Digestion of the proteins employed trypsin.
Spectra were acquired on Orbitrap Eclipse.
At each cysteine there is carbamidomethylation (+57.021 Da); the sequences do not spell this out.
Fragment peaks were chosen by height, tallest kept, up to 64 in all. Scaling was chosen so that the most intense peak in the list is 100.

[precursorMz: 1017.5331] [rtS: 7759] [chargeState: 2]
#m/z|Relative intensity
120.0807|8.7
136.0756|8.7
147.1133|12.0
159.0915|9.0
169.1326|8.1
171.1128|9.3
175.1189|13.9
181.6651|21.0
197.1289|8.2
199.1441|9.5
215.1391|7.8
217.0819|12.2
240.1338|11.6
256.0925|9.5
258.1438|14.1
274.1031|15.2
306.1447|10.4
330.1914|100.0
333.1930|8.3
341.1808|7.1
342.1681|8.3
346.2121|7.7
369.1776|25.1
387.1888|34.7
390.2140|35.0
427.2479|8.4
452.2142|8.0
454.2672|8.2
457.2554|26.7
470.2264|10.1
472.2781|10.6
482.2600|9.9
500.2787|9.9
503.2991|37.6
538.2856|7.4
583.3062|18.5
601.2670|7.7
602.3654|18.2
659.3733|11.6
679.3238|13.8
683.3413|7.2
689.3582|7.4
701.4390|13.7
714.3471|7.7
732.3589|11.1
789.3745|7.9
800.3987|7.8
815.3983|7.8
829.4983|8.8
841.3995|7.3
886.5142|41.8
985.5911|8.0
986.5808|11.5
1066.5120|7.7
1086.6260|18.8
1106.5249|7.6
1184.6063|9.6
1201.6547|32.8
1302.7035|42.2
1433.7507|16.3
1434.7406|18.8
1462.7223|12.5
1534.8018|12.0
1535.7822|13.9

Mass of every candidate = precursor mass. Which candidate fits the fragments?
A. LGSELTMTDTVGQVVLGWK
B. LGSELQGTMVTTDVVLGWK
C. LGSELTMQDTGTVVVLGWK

Chosen: A (LGSELTMTDTVGQVVLGWK). Matched ions (b and y): 19 for A, 11 for B and 14 for C.

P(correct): 0.99
Fragment ions:
147.1133: y1
159.0915: W immonium
171.1128: b2
197.1289: int. LT-H2O
199.1441: int. VV
215.1391: int. LT
217.0819: int. SE
240.1338: b3-H2O
256.0925: int. GSE-H2O
258.1438: b3
274.1031: int. GSE
333.1930: y2
369.1776: b4-H2O
387.1888: b4
390.2140: y3
472.2781: a5
482.2600: b5-H2O
500.2787: b5
503.2991: y4
583.3062: b6-H2O
602.3654: y5
701.4390: y6
714.3471: b7-H2O
732.3589: b7
815.3983: b8-H2O
829.4983: y7
886.5142: y8
985.5911: y9
1086.6260: y10
1201.6547: y11
1302.7035: y12
1433.7507: y13
1534.8018: y14